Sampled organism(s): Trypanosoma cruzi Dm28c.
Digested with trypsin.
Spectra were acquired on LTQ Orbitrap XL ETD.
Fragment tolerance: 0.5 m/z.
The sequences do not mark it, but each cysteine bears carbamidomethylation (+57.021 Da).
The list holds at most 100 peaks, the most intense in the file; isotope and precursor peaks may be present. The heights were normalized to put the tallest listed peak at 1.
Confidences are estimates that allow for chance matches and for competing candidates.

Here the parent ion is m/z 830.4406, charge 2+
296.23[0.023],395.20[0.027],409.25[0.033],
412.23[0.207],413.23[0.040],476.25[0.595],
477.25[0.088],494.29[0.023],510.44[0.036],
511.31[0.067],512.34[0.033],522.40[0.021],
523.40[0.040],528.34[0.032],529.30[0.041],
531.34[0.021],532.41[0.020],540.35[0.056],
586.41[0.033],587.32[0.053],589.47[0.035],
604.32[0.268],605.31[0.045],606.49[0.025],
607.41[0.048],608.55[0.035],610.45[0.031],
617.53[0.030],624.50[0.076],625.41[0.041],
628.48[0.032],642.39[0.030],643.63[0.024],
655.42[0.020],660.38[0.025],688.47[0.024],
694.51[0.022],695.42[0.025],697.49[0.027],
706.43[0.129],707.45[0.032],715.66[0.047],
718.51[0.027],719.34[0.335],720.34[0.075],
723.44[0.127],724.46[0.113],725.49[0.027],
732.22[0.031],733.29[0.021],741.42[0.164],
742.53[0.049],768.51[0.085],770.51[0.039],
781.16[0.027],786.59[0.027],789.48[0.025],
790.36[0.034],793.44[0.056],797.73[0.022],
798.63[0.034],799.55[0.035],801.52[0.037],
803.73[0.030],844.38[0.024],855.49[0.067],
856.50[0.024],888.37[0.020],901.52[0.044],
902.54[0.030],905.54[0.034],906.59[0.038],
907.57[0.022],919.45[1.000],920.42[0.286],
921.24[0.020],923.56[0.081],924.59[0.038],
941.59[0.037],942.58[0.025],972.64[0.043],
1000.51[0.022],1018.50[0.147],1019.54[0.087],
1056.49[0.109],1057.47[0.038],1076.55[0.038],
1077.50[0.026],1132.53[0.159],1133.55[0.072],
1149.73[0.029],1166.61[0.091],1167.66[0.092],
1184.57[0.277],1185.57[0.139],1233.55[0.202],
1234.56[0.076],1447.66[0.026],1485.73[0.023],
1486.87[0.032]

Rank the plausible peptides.
1. LVTITNVSLDQPGM[Oxidation]R: 98%

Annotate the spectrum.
[(296.23, "b3-H2O"), (409.25, "b4-H2O"), (476.25, "y4"), (477.25, "y4+i"), (528.34, "b5"), (587.32, "y5-NH3"), (604.32, "y5"), (605.31, "y5+i"), (642.39, "b6"), (719.34, "y6"), (720.34, "y6+i"), (723.44, "b7-H2O"), (741.42, "b7"), (742.53, "b7+i"), (901.52, "y8-H2O"), (902.54, "y8-H2O+i"), (919.45, "y8"), (920.42, "y8+i"), (923.56, "b9-H2O"), (941.59, "b9"), (942.58, "b9+i"), (1000.51, "y9-H2O"), (1018.50, "y9"), (1019.54, "y9+i"), (1056.49, "b10"), (1057.47, "b10+i"), (1132.53, "y10"), (1133.55, "y10+i"), (1166.61, "b11-H2O"), (1167.66, "b11-NH3"), (1184.57, "b11"), (1185.57, "b11+i"), (1233.55, "y11"), (1234.56, "y11+i"), (1447.66, "y13"), (1485.73, "b14")]